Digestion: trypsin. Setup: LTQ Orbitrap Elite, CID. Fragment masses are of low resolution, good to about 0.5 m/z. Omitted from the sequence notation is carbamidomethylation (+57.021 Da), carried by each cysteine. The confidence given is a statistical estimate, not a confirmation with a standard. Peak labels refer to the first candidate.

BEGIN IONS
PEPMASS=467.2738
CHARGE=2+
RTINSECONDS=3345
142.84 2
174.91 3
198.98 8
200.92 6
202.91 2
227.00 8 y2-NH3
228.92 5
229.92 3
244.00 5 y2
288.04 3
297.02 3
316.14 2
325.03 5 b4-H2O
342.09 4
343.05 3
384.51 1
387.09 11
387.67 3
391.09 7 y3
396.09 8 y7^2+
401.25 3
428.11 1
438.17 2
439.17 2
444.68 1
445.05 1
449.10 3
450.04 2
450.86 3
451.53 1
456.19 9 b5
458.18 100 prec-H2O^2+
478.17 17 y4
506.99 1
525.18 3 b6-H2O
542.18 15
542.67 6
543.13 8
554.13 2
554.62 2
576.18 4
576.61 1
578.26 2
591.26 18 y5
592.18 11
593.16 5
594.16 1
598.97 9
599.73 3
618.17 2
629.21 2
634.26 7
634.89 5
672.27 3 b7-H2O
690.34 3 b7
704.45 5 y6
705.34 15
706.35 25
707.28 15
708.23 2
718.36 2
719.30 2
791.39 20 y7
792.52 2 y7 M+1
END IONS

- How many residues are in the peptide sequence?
  9 amino acid residues.

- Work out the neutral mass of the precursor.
  The neutral mass is 932.533 Da, from (m/z − 1.00728) × 2.

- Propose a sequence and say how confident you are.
  AASLISFPK - 99%